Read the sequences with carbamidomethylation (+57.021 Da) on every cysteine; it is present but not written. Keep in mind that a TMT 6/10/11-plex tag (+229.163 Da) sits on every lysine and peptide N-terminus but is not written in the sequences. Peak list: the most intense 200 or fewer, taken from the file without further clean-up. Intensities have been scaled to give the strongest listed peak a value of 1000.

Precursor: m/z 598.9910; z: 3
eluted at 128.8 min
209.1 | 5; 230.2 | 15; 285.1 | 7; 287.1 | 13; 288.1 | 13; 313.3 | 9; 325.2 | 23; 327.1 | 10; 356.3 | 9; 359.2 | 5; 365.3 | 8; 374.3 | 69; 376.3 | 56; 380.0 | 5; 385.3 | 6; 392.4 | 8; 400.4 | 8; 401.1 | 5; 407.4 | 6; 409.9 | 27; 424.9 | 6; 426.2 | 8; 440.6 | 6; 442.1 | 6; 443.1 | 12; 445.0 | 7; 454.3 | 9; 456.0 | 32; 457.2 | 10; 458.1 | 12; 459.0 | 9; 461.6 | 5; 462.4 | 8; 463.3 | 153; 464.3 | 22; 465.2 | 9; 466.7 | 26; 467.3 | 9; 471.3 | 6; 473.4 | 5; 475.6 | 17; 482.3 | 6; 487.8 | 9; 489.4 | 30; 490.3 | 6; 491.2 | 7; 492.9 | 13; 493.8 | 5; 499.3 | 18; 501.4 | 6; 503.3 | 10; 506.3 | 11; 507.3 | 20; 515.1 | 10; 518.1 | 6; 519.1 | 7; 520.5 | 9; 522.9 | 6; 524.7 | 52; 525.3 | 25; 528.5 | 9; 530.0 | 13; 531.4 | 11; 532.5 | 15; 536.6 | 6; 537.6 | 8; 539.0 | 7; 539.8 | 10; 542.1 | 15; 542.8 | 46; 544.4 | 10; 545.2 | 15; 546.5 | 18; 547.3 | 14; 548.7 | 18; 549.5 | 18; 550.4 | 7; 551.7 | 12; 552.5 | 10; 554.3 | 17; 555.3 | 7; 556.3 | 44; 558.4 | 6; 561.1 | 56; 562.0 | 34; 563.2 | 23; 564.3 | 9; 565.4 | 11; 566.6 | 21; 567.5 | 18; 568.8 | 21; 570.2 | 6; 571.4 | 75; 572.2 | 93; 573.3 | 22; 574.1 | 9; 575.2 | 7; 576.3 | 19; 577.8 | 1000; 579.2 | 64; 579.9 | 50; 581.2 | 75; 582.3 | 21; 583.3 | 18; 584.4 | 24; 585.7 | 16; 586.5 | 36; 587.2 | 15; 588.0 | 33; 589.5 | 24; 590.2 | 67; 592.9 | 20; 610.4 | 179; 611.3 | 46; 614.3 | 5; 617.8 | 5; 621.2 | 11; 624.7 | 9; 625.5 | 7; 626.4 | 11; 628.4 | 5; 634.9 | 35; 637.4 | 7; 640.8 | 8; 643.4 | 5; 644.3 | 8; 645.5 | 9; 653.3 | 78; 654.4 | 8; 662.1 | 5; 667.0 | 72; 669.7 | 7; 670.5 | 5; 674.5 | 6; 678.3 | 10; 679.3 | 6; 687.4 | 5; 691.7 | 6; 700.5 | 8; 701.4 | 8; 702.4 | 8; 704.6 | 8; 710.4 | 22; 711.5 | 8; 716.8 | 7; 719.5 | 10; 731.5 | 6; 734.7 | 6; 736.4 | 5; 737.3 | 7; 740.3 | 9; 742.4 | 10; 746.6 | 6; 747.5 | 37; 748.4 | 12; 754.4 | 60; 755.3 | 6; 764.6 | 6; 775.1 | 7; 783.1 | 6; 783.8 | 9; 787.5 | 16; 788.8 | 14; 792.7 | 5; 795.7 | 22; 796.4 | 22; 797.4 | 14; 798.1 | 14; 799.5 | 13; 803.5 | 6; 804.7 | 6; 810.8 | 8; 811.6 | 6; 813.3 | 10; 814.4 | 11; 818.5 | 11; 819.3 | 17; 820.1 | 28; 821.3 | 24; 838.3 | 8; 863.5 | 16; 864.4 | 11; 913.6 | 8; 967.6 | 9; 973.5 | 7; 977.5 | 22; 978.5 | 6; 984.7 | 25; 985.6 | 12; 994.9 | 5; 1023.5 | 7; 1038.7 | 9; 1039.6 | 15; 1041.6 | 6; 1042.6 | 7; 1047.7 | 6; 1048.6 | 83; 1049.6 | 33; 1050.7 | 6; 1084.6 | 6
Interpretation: M(+15.99)EFPLNAHFSK (99%)
PTMs: oxidation on M1
Elemental formula: C77[13C]8H129N17[15N]2O21S
Calculated monoisotopic mass: 1793.9540 Da
Mass error: -1.6 ppm
Backbone bonds with an ion: 7 of 10
Protein: Collagen alpha-3(VI) chain (Col6a3, E9PWQ3)
Residues: 1279-1289
Measured neutral mass: 1793.951 Da
Ions assigned: y3 at 610.4, y2 at 463.3, y8 2+ at 572.2, b7 at 1048.6, b3 at 653.3, b9 2+ at 667.0, y4 2+ at 374.3, y1 at 376.3, y3 13C at 611.3, y4 at 747.5, b7 13C at 1049.6, y5 2+ at 409.9, y6 2+ at 466.7, y2 13C at 464.3, b6 at 977.5, y4 13C at 748.4, b3 13C at 654.4, b6 13C at 978.5

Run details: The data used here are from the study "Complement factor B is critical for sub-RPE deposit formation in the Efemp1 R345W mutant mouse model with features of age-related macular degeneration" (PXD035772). Origin (species): Mus musculus. Digestion was done with trypsin. Acquisition: CID on Orbitrap Fusion Lumos. Fragment m/z values are accurate only to about 0.5.